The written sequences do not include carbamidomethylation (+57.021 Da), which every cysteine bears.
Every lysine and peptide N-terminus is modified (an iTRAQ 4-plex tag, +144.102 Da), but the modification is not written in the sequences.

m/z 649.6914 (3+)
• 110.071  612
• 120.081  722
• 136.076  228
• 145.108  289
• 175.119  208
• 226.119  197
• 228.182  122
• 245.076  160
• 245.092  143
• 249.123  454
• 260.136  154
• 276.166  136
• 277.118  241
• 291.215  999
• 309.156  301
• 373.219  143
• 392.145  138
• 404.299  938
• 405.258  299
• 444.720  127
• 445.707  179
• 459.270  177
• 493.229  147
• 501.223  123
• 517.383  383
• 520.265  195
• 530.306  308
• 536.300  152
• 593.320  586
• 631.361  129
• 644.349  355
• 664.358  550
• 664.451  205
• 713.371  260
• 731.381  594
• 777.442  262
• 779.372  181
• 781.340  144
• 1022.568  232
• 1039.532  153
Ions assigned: 291.215 y1 | 405.258 y2 | 536.300 y3 | 593.320 y4 | 664.358 y5 | 777.442 y6 | 459.270 b3 | 530.306 b4 | 644.349 b5 | 731.381 b6 | 713.371 b6-H2O | 1039.532 b9-H2O | 226.119 int. PQ | 145.108 whole tag
Assignment: NTVANSPQTLLAGMNK
ID confidence: secure, 99%
Next best: none
Chemical formula: C77[13C]6H143N23[15N]2O26S
Calculated monoisotopic mass: 1946.0499 Da
Precursor error: +1.3 ppm
Bond coverage: 10 of 15
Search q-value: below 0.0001
Taxon: Mus musculus
Order not fixed by the main ion series: N1-V3, P7-L10

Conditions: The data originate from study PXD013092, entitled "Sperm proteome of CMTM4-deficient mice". The sample under study is from Mus musculus. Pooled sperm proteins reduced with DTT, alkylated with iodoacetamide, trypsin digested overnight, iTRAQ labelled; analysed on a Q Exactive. Conditions of this sample: material: sperm; itraq mix: Cmtm4 knockout and wild type. Proteolysis was carried out with trypsin. The instrument used was Q Exactive.